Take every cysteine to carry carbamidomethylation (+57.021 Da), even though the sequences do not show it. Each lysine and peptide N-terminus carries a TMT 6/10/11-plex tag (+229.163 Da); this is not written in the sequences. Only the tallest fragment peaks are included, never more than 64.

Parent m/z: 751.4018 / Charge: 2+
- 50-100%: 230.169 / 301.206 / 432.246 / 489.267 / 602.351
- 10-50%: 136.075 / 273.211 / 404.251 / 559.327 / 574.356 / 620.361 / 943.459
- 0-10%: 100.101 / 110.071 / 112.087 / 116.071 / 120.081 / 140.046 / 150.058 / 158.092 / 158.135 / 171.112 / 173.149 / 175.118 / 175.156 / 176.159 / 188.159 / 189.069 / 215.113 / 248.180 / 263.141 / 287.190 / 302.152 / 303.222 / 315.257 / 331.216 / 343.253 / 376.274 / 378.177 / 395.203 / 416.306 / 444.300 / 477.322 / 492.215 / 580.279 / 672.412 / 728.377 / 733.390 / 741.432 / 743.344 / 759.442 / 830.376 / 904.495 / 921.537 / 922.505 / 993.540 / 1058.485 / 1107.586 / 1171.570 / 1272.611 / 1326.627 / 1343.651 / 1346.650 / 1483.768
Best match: TIDLSYANYGR
Confidence: about even
Other contenders: TIDISYANYGR (about even)
The sequence fits with Ile and with Leu.
Explained peaks, assuming the first: [(175.118, "y1"), (395.203, "y3"), (580.279, "y5"), (743.344, "y6"), (830.376, "y7"), (943.459, "y8"), (1058.485, "y9"), (1171.570, "y10"), (331.216, "b1"), (444.300, "b2"), (559.327, "b3"), (672.412, "b4"), (759.442, "b5"), (922.505, "b6"), (993.540, "b7"), (1107.586, "b8"), (158.092, "y1-NH3"), (215.113, "y2-NH3"), (378.177, "y3-NH3"), (492.215, "y4-NH3"), (741.432, "b5-H2O"), (904.495, "b6-H2O"), (303.222, "a1"), (416.306, "a2"), (112.087, "imm(R-NH3)"), (136.075, "imm(Y)"), (230.169, "cleaved tag")]

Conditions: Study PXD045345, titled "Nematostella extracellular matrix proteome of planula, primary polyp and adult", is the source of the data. Taxonomy: Nematostella vectensis. Experimental condition: material: decellularized mesoglea (extracellular matrix). The digesting enzyme was trypsin. MS/MS acquired on Q Exactive.